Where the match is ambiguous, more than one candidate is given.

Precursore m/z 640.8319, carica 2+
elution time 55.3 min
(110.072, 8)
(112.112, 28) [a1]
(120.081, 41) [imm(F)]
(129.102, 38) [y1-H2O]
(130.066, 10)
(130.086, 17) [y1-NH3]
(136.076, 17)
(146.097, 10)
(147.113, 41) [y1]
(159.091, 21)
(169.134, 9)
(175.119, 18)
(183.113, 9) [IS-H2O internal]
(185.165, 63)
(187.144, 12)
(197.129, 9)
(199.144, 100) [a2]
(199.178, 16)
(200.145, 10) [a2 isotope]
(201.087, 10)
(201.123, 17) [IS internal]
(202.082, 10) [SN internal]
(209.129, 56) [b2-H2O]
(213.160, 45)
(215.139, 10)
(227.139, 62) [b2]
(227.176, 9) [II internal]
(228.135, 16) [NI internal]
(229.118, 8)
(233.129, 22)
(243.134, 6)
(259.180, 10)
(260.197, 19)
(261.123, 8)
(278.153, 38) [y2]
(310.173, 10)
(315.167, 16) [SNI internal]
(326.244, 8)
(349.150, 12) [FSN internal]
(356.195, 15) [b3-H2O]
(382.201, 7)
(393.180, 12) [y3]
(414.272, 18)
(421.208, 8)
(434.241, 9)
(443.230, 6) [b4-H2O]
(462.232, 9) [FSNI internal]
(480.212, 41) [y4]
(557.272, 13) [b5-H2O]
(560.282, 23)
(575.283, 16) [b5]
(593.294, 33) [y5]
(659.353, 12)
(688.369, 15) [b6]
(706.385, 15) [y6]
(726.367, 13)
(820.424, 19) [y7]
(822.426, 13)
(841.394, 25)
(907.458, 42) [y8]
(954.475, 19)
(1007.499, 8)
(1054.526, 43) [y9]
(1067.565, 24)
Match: [+26.0157]-ISFSNIISDMK
Confidence: 90%
Modified residues: an acetaldehyde adduct on the N-terminus; Explained intensity: 60%; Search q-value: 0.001; Source protein: Small ribosomal subunit protein mS31 (MRPS31, Q92665); Neutral mass: 1279.649 Da; Order not shown by the fragments: I1-S2

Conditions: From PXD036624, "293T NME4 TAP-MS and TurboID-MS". The biological source of the sample is Homo sapiens. Conditions of this sample: strain: HEK293T; material: cells; treatment: bait: NME4. Protease used: trypsin. Instrument used: Q Exactive HF. Fragmentation used: HCD.